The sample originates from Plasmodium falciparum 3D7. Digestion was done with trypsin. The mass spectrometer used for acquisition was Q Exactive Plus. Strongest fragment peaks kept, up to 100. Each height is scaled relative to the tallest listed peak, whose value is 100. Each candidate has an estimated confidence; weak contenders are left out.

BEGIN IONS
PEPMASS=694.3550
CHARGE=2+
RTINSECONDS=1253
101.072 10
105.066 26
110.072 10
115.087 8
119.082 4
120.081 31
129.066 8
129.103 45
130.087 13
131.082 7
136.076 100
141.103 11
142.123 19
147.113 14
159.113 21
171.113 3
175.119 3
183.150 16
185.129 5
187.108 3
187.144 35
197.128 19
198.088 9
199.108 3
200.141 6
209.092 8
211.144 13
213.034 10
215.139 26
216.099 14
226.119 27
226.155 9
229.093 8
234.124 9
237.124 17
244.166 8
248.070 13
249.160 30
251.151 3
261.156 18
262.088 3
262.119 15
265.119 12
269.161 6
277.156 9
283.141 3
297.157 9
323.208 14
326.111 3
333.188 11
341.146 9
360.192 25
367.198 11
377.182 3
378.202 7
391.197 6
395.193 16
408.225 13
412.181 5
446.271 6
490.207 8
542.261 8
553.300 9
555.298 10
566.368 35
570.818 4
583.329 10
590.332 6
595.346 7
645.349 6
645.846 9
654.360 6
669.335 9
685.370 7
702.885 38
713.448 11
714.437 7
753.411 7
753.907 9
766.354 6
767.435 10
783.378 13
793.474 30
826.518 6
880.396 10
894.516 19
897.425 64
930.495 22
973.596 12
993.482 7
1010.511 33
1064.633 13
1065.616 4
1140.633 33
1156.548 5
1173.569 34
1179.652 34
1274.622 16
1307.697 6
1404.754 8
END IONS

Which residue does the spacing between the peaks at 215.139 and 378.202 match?
The difference is 163.063, which corresponds to tyrosine (Y), residue mass 163.063.

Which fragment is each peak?
y1 = 147.113, y2 = 261.156, y3 = 408.225, y4 = 555.298, y5 = 669.335, y6 = 783.378, y7 = 897.425, y8 = 1010.511, y9 = 1173.569, y10 = 1274.622, b2 = 215.139, b3 = 378.202, y1-H2O = 129.103, y1-NH3 = 130.087, y3-NH3 = 391.197, y6-NH3 = 766.354, y7-NH3 = 880.396, y8-NH3 = 993.482, y9-NH3 = 1156.548, b2-H2O = 197.128, b3-H2O = 360.192, a2 = 187.144, internal NNNF = 490.207, Imm-F = 120.081, Imm-Y = 136.076

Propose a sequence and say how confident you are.
ITYINNNFFNK - 99%
Further peaks fit a co-eluting peptide: GASVNFTPQNGITPLHIASR (3+, m/z 694.04): b2 = 129.066, y1 = 175.119, b3 = 216.099, y3 = 333.188, y4 = 446.271, y5 = 583.329, y7 = 793.474, y8 = 894.516